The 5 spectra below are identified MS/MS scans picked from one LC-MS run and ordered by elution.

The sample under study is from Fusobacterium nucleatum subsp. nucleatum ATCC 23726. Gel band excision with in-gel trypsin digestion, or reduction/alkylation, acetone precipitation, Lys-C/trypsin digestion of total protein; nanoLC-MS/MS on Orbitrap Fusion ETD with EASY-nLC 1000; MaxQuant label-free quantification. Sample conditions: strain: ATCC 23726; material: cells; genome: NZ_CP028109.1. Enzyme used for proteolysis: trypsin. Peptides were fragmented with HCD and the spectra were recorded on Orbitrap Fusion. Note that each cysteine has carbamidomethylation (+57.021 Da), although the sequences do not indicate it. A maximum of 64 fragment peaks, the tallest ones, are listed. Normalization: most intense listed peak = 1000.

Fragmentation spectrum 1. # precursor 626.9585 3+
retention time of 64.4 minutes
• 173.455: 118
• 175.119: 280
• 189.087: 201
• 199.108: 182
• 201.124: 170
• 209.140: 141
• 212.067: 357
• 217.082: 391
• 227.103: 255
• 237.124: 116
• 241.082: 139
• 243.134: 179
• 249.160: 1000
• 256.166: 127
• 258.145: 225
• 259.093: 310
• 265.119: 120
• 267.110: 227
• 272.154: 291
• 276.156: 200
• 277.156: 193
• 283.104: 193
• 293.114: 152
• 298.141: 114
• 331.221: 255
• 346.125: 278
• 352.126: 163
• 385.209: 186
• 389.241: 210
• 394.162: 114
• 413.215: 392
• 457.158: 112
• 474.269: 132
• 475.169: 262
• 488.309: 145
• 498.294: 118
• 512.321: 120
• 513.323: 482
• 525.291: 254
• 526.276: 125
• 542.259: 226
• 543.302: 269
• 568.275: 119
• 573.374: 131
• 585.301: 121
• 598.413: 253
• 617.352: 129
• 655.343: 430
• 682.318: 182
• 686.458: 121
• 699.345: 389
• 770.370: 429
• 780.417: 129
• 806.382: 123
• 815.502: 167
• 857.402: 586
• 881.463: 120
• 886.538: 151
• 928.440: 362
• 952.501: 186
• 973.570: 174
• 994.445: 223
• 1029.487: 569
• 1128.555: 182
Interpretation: YLSEEEVTASDLEHEK - 99%
Peak assignments:
• 173.455: 118 ?
• 175.119: 280 ?
• 189.087: 201 ?
• 199.108: 182 ?
• 201.124: 170 ?
• 209.140: 141 ?
• 212.067: 357 ?
• 217.082: 391 ?
• 227.103: 255 ?
• 237.124: 116 ?
• 241.082: 139 ?
• 243.134: 179 ?
• 249.160: 1000 a2
• 256.166: 127 ?
• 258.145: 225 y2-H2O
• 259.093: 310 ?
• 265.119: 120 ?
• 267.110: 227 ?
• 272.154: 291 ?
• 276.156: 200 y2
• 277.156: 193 b2
• 283.104: 193 ?
• 293.114: 152 ?
• 298.141: 114 ?
• 331.221: 255 ?
• 346.125: 278 internal-SEE
• 352.126: 163 ?
• 385.209: 186 ?
• 389.241: 210 ?
• 394.162: 114 ?
• 413.215: 392 y3
• 457.158: 112 ?
• 474.269: 132 ?
• 475.169: 262 internal-SEEE
• 488.309: 145 ?
• 498.294: 118 ?
• 512.321: 120 ?
• 513.323: 482 ?
• 525.291: 254 ?
• 526.276: 125 ?
• 542.259: 226 y4
• 543.302: 269 ?
• 568.275: 119 ?
• 573.374: 131 ?
• 585.301: 121 ?
• 598.413: 253 ?
• 617.352: 129 ?
• 655.343: 430 y5
• 682.318: 182 ?
• 686.458: 121 ?
• 699.345: 389 ?
• 770.370: 429 y6
• 780.417: 129 ?
• 806.382: 123 ?
• 815.502: 167 ?
• 857.402: 586 y7
• 881.463: 120 ?
• 886.538: 151 ?
• 928.440: 362 y8
• 952.501: 186 ?
• 973.570: 174 ?
• 994.445: 223 ?
• 1029.487: 569 y9
• 1128.555: 182 y10
Likely co-fragmented peptide: KVDNQNPEATYEVLEK/3 at m/z 626.32, with 389.241 -> y3; 488.309 -> y4; 585.301 -> b5; 617.352 -> y5; 699.345 -> b6; 780.417 -> y6; 881.463 -> y7; 952.501 -> y8

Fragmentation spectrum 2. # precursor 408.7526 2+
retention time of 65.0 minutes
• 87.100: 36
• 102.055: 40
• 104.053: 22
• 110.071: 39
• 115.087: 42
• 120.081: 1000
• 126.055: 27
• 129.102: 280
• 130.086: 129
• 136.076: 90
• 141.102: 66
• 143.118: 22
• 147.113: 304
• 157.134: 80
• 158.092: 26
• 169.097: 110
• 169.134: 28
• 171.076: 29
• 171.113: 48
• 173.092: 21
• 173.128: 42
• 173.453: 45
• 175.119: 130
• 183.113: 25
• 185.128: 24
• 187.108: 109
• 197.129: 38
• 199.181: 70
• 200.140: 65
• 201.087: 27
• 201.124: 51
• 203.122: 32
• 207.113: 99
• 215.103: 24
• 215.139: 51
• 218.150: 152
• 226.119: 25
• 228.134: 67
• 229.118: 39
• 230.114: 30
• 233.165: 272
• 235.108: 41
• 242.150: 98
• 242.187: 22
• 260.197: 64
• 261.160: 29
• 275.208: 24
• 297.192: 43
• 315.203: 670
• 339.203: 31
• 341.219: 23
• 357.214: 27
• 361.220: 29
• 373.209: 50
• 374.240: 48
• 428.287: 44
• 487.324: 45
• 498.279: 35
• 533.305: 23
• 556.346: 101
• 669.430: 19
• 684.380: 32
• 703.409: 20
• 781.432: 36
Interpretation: FLGALPAK - 99%
Peak assignments:
• 87.100: 36 ?
• 102.055: 40 ?
• 104.053: 22 ?
• 110.071: 39 ?
• 115.087: 42 ?
• 120.081: 1000 imm F
• 126.055: 27 ?
• 129.102: 280 y1-H2O
• 130.086: 129 y1-NH3
• 136.076: 90 ?
• 141.102: 66 internal-PA-CO
• 143.118: 22 internal-LG-CO
• 147.113: 304 y1
• 157.134: 80 internal-AL-CO
• 158.092: 26 ?
• 169.097: 110 internal-PA
• 169.134: 28 ?
• 171.076: 29 ?
• 171.113: 48 internal-LG
• 173.092: 21 ?
• 173.128: 42 ?
• 173.453: 45 ?
• 175.119: 130 ?
• 183.113: 25 ?
• 185.128: 24 internal-AL
• 187.108: 109 ?
• 197.129: 38 ?
• 199.181: 70 ?
• 200.140: 65 y2-H2O
• 201.087: 27 ?
• 201.124: 51 y2-NH3
• 203.122: 32 ?
• 207.113: 99 ?
• 215.103: 24 ?
• 215.139: 51 ?
• 218.150: 152 y2
• 226.119: 25 ?
• 228.134: 67 ?
• 229.118: 39 ?
• 230.114: 30 ?
• 233.165: 272 a2
• 235.108: 41 ?
• 242.150: 98 internal-LGA
• 242.187: 22 ?
• 260.197: 64 ?
• 261.160: 29 b2
• 275.208: 24 ?
• 297.192: 43 y3-H2O
• 315.203: 670 y3
• 339.203: 31 internal-GALP
• 341.219: 23 ?
• 357.214: 27 ?
• 361.220: 29 ?
• 373.209: 50 ?
• 374.240: 48 ?
• 428.287: 44 y4
• 487.324: 45 ?
• 498.279: 35 ?
• 533.305: 23 ?
• 556.346: 101 y6
• 669.430: 19 y7
• 684.380: 32 ?
• 703.409: 20 ?
• 781.432: 36 ?
Likely co-fragmented peptide: LIDVPSVHSVR/3 at m/z 407.90, with 175.119 -> y1; 361.220 -> y3; 498.279 -> y4; 684.380 -> y6; 781.432 -> y7

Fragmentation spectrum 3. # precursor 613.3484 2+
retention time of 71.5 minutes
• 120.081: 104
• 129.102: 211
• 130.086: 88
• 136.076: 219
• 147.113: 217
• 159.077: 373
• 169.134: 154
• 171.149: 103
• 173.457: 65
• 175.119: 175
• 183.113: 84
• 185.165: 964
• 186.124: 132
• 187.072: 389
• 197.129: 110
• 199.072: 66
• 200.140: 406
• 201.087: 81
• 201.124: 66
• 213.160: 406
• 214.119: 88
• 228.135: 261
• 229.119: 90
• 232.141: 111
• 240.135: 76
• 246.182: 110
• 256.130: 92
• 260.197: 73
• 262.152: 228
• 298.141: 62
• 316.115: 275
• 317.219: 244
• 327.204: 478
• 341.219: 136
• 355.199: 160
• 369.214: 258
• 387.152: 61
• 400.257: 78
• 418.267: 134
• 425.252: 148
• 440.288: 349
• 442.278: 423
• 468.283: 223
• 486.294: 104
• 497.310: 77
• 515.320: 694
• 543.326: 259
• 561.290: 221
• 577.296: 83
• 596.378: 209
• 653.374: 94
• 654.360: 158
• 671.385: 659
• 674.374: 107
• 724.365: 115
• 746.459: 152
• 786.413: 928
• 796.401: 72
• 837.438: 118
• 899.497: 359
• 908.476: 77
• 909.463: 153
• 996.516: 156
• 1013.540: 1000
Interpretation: VINIDQTPIGR - 99%
Peak assignments:
• 120.081: 104 ?
• 129.102: 211 ?
• 130.086: 88 ?
• 136.076: 219 ?
• 147.113: 217 ?
• 159.077: 373 ?
• 169.134: 154 ?
• 171.149: 103 ?
• 173.457: 65 ?
• 175.119: 175 y1
• 183.113: 84 ?
• 185.165: 964 a2
• 186.124: 132 ?
• 187.072: 389 ?
• 197.129: 110 ?
• 199.072: 66 ?
• 200.140: 406 internal-IN-CO
• 201.087: 81 ?
• 201.124: 66 internal-ID-CO
• 213.160: 406 b2
• 214.119: 88 ?
• 228.135: 261 internal-IN
• 229.119: 90 internal-ID
• 232.141: 111 y2
• 240.135: 76 ?
• 246.182: 110 ?
• 256.130: 92 ?
• 260.197: 73 ?
• 262.152: 228 ?
• 298.141: 62 ?
• 316.115: 275 ?
• 317.219: 244 ?
• 327.204: 478 b3
• 341.219: 136 internal-INI
• 355.199: 160 ?
• 369.214: 258 internal-TPIG
• 387.152: 61 ?
• 400.257: 78 ?
• 418.267: 134 ?
• 425.252: 148 y4-NH3
• 440.288: 349 b4
• 442.278: 423 y4
• 468.283: 223 ?
• 486.294: 104 ?
• 497.310: 77 ?
• 515.320: 694 ?
• 543.326: 259 y5
• 561.290: 221 ?
• 577.296: 83 ?
• 596.378: 209 ?
• 653.374: 94 y6-H2O
• 654.360: 158 y6-NH3
• 671.385: 659 y6
• 674.374: 107 ?
• 724.365: 115 ?
• 746.459: 152 ?
• 786.413: 928 y7
• 796.401: 72 ?
• 837.438: 118 ?
• 899.497: 359 y8
• 908.476: 77 ?
• 909.463: 153 ?
• 996.516: 156 y9-NH3
• 1013.540: 1000 y9

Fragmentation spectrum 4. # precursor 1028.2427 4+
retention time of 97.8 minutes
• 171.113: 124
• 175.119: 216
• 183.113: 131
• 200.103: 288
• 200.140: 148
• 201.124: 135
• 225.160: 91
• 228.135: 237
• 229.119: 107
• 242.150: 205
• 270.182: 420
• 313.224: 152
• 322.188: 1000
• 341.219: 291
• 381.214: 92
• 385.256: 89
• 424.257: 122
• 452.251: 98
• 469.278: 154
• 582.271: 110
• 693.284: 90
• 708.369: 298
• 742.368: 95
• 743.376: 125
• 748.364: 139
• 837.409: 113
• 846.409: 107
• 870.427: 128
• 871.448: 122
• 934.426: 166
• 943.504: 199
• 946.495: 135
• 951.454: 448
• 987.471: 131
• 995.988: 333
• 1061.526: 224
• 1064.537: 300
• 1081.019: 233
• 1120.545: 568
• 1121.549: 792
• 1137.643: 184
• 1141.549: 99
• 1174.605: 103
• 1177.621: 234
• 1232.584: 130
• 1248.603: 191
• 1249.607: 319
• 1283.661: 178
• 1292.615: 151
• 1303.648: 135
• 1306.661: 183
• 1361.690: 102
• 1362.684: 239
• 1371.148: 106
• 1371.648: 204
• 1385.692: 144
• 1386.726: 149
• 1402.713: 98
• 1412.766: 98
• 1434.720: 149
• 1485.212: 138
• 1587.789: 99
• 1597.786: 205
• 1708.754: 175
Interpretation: VGLAQVEENSDGGISAGHVEPNSHQYQELINEGTIDFR - 90%
Peak assignments:
• 171.113: 124 ?
• 175.119: 216 y1
• 183.113: 131 ?
• 200.103: 288 ?
• 200.140: 148 ?
• 201.124: 135 ?
• 225.160: 91 ?
• 228.135: 237 internal-GGI
• 229.119: 107 ?
• 242.150: 205 internal-GLA
• 270.182: 420 b3
• 313.224: 152 a4
• 322.188: 1000 y2
• 341.219: 291 b4
• 381.214: 92 ?
• 385.256: 89 ?
• 424.257: 122 ?
• 452.251: 98 b5-NH3
• 469.278: 154 b5
• 582.271: 110 ?
• 693.284: 90 ?
• 708.369: 298 y6
• 742.368: 95 ?
• 743.376: 125 ?
• 748.364: 139 ?
• 837.409: 113 y7
• 846.409: 107 ?
• 870.427: 128 ?
• 871.448: 122 ?
• 934.426: 166 y8-NH3
• 943.504: 199 ?
• 946.495: 135 ?
• 951.454: 448 y8
• 987.471: 131 ?
• 995.988: 333 ?
• 1061.526: 224 ?
• 1064.537: 300 y9
• 1081.019: 233 b22^2
• 1120.545: 568 ?
• 1121.549: 792 ?
• 1137.643: 184 ?
• 1141.549: 99 ?
• 1174.605: 103 ?
• 1177.621: 234 y10
• 1232.584: 130 ?
• 1248.603: 191 ?
• 1249.607: 319 ?
• 1283.661: 178 ?
• 1292.615: 151 ?
• 1303.648: 135 ?
• 1306.661: 183 y11
• 1361.690: 102 ?
• 1362.684: 239 ?
• 1371.148: 106 y24^2
• 1371.648: 204 y24^2 iso1
• 1385.692: 144 ?
• 1386.726: 149 ?
• 1402.713: 98 ?
• 1412.766: 98 ?
• 1434.720: 149 y12
• 1485.212: 138 ?
• 1587.789: 99 ?
• 1597.786: 205 y13
• 1708.754: 175 ?

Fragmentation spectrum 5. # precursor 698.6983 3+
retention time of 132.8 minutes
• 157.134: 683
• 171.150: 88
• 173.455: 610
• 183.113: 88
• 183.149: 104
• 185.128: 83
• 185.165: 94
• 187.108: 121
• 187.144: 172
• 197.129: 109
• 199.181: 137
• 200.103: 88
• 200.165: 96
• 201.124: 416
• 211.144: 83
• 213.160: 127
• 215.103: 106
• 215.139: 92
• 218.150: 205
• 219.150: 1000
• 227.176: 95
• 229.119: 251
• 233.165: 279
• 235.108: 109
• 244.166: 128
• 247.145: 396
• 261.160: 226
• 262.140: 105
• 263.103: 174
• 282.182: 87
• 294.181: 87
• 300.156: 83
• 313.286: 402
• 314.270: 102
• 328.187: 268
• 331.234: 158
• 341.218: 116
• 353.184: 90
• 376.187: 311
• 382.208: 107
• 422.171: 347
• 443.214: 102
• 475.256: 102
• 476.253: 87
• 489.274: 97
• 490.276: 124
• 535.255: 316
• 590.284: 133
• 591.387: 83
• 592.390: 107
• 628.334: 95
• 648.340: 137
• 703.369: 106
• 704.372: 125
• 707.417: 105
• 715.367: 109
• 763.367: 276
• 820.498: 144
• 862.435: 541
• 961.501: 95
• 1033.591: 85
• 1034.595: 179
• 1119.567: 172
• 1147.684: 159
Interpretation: KEDLAASFLGTVVDILCDK - 99%
Peak assignments:
• 157.134: 683 ?
• 171.150: 88 ?
• 173.455: 610 ?
• 183.113: 88 ?
• 183.149: 104 ?
• 185.128: 83 ?
• 185.165: 94 ?
• 187.108: 121 ?
• 187.144: 172 ?
• 197.129: 109 ?
• 199.181: 137 ?
• 200.103: 88 ?
• 200.165: 96 ?
• 201.124: 416 ?
• 211.144: 83 ?
• 213.160: 127 ?
• 215.103: 106 ?
• 215.139: 92 ?
• 218.150: 205 ?
• 219.150: 1000 ?
• 227.176: 95 ?
• 229.119: 251 ?
• 233.165: 279 ?
• 235.108: 109 ?
• 244.166: 128 ?
• 247.145: 396 ?
• 261.160: 226 ?
• 262.140: 105 y2
• 263.103: 174 ?
• 282.182: 87 ?
• 294.181: 87 ?
• 300.156: 83 ?
• 313.286: 402 ?
• 314.270: 102 ?
• 328.187: 268 ?
• 331.234: 158 ?
• 341.218: 116 ?
• 353.184: 90 ?
• 376.187: 311 ?
• 382.208: 107 ?
• 422.171: 347 y3
• 443.214: 102 ?
• 475.256: 102 ?
• 476.253: 87 ?
• 489.274: 97 ?
• 490.276: 124 ?
• 535.255: 316 y4
• 590.284: 133 ?
• 591.387: 83 ?
• 592.390: 107 ?
• 628.334: 95 b6
• 648.340: 137 y5
• 703.369: 106 ?
• 704.372: 125 ?
• 707.417: 105 ?
• 715.367: 109 b7
• 763.367: 276 y6
• 820.498: 144 ?
• 862.435: 541 b8
• 961.501: 95 y8
• 1033.591: 85 ?
• 1034.595: 179 ?
• 1119.567: 172 y10
• 1147.684: 159 ?